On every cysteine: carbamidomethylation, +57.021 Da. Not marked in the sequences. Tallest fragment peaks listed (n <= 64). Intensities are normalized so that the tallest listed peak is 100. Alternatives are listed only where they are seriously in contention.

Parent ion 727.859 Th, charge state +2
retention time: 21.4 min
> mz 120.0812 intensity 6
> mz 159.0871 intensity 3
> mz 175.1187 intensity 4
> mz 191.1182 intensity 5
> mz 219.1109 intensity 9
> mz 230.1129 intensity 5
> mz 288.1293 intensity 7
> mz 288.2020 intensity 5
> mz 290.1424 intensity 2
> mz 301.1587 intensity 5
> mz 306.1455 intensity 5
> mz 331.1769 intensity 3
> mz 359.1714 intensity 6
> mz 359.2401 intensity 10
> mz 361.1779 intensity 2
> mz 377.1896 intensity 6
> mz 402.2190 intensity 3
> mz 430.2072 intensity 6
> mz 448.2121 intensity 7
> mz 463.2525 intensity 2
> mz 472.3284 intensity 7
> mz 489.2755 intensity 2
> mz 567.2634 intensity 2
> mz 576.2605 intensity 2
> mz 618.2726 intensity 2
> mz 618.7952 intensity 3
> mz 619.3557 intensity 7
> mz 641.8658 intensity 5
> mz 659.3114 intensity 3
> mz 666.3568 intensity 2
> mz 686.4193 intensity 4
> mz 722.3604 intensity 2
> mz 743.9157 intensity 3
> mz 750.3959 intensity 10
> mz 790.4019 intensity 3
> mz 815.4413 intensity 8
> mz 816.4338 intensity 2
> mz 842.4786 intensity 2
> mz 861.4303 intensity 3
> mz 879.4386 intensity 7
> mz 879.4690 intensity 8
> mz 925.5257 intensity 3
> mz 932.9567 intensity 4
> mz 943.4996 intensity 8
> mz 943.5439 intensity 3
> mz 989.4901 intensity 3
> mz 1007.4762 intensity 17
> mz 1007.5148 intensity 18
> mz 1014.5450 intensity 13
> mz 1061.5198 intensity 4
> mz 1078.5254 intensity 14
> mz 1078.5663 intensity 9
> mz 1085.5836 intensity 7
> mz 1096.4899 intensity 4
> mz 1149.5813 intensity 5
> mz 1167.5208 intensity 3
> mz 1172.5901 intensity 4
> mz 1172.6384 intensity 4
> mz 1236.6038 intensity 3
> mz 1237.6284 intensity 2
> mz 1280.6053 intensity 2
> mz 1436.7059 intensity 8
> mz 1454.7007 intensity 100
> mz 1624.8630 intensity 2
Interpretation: FASAAQEMM[Oxidation]IALR
ID confidence: 0.95
Also possible: -
Formula: C62H103N17O19S2
Calculated monoisotopic mass: 1453.7058 Da
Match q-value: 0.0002
Precursor neutral mass: 1453.703 Da
Order not fixed by the main ion series: F1-A2
Ions assigned:
m/z 1454.7007: parent
m/z 1007.5148: y8
m/z 1078.5254: y9
m/z 750.3959: y6
m/z 359.2401: y3
m/z 219.1109: b2
m/z 943.4996: y8-CH4SO
m/z 815.4413: y7-CH4SO
m/z 288.1293: b3-H2O
m/z 879.4386: y7
m/z 448.2121: b5
m/z 619.3557: y5
m/z 472.3284: y4
m/z 430.2072: b5-H2O
m/z 120.0812: immonium F
m/z 359.1714: b4-H2O
m/z 1149.5813: y10
m/z 191.1182: a2
m/z 306.1455: b3
m/z 230.1129: int(ASA)
m/z 288.2020: y2
m/z 1061.5198: y9-NH3
m/z 175.1187: y1
m/z 1096.4899: b10
m/z 1236.6038: y11
m/z 989.4901: y8-H2O
m/z 618.7952: y11^2
m/z 861.4303: y7-H2O
m/z 1167.5208: b11
m/z 1280.6053: b12

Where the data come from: The study checks expression of a recombinant fusion protein (MPB70 C-terminal region with the SARS-CoV-2 spike receptor-binding domain) in Mycobacterium bovis BCG. Culture filtrate and cell lysate of parental BCG and recombinant BCG 70C-RBD were separated by SDS-PAGE, and bands near 40 and 60 kDa were analysed by LC-MS/MS. Proteolysis: trypsin. The measurements were made on TripleTOF 5600.